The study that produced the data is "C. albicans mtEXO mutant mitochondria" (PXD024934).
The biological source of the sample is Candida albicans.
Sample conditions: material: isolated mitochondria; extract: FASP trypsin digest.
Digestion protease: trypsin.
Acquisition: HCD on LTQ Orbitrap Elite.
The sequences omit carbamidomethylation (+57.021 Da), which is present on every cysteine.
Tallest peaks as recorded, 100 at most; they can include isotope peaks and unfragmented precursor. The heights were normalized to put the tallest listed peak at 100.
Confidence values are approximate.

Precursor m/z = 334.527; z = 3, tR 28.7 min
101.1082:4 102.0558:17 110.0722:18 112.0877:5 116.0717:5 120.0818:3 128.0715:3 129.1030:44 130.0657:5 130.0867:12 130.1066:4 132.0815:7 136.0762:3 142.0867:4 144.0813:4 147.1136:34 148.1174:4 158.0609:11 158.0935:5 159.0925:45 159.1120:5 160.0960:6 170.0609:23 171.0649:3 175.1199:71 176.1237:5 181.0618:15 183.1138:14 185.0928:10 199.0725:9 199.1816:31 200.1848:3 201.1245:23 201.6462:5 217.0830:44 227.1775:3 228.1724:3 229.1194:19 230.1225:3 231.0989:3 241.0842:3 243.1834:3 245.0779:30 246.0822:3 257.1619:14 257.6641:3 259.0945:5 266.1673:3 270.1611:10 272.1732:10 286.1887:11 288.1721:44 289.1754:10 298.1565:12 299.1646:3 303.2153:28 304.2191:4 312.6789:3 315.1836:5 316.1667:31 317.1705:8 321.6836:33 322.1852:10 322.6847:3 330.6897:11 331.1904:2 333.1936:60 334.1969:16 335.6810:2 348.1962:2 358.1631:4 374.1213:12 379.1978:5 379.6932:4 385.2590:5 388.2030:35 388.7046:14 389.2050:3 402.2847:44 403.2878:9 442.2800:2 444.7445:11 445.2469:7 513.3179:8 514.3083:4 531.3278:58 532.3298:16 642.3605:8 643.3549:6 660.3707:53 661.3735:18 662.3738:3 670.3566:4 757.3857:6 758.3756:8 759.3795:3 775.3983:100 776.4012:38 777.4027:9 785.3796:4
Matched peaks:
- y1 +R, 175.1199
- y2 +K, 303.2153
- y3 +V, 402.2847
- y3²⁺, 201.6462
- y4 +E, 531.3278
- y4²⁺, 266.1673
- y5 +E, 660.3707
- y5²⁺, 330.6897
- y6 +D, 775.3983
- y6²⁺, 388.2030
- y7²⁺ +I, 444.7445
- b2 +II, 227.1775
- y1-NH3, 158.0935
- y2-NH3, 286.1887
- y3-NH3, 385.2590
- y4-H2O, 513.3179
- y4-H2O²⁺, 257.1619
- y5-H2O, 642.3605
- y5-H2O²⁺, 321.6836
- y6-H2O, 757.3857
- y6-NH3, 758.3756
- y6-H2O²⁺, 379.1978
- y6-NH3²⁺, 379.6932
- a2, 199.1816
- int ID-CO, 201.1245
- int DE-CO, 217.0830
- int VK, 228.1724
- int ID, 229.1194
- int EE-CO, 231.0989
- int EE-H2O, 241.0842
- int DE, 245.0779
- int EE, 259.0945
- int IDE, 358.1631
- int DEE, 374.1213
- imm K, 101.1082
- imm E, 102.0558
- imm R-NH3, 112.0877
- y1 M+1, 176.1237
- a2 M+1, 200.1848
- int ID M+1, 230.1225
- int DE M+1, 246.0822
- y4-H2O²⁺ M+1, 257.6641
- y2 M+1, 304.2191
- y5-H2O²⁺ M+1, 322.1852
- y5-H2O²⁺ M+2, 322.6847
- y5²⁺ M+1, 331.1904
- y6²⁺ M+1, 388.7046
- y6²⁺ M+2, 389.2050
- y3 M+1, 403.2878
- y7²⁺ M+1, 445.2469
- y4 M+1, 532.3298
- y5 M+1, 661.3735
- y5 M+2, 662.3738
- y6-NH3 M+1, 759.3795
- y6 M+1, 776.4012
- y6 M+2, 777.4027
Likeliest peptide: IIDEEVKR
Reliability: 99%
Formula: C43H76N12O15 | Calculated mass: 1000.5553 Da | Matched intensity: 63% | Bonds covered: 7 of 7 | Protein: AAA family ATPase (AFG3, Q5AJC2) | Location: 698-705 | Precursor neutral mass: 1000.559 Da